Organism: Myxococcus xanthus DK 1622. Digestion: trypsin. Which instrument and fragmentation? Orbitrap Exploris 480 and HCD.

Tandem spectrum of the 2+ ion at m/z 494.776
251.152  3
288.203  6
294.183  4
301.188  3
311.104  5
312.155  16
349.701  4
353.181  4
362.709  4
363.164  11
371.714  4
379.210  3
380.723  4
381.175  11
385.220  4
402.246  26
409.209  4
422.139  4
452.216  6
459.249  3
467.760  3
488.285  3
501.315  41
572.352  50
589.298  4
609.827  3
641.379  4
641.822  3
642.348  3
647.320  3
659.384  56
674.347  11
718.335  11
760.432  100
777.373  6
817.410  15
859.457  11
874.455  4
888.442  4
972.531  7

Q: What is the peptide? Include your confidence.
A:
* EVTSAVNLR [99%]

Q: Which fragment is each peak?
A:
288.20: y2
312.16: b3-H2O
371.71: y7-H2O^2+
380.72: y7^2+
385.22: y3-NH3
402.25: y3
501.32: y4
572.35: y5
641.38: y6-H2O
659.38: y6
760.43: y7
Probable co-eluting peptide: AQYM(+15.99)ISDDKIGPK, 3+, precursor 494.58. Ions: y3 301.19, b3 363.16, y8 859.46, y9 972.53